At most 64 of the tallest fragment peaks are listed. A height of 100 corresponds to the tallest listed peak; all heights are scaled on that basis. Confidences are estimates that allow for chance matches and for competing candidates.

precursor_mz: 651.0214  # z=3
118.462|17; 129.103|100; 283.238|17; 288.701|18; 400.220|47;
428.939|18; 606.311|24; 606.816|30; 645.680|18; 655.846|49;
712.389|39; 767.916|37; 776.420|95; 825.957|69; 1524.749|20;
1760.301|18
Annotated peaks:
606.31 → y10++
655.85 → y11++
712.39 → y12++
776.42 → y13++
825.96 → y14++
400.22 → b4
606.82 → y10++ iso1
Candidate: GDKVQLVGFGTFEIRER
Certainty: probable
Chemical formula: C87H139N25O26; Monoisotopic mass: 1950.0323 Da; Precursor mass error: +5.2 ppm; Explained intensity: 57%; Bonds covered: 5 of 16; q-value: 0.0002; Measured neutral mass: 1950.042 Da

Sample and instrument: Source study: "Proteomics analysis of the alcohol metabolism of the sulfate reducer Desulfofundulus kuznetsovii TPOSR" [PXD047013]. Organism(s): Desulfofundulus sp. TPOSR. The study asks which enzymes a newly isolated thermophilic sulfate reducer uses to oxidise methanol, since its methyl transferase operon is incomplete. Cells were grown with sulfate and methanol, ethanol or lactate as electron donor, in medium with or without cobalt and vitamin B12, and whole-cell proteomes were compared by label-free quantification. Sample conditions: strain: TPOSR (DSM 110707); genome: GCF_011393055.1; material: cells; treatment: lactate (20 mM) as electron donor; time: mid-exponential phase. Protein digestion was performed with trypsin. The spectra come from Orbitrap Exploris 480, and fragmentation was by HCD.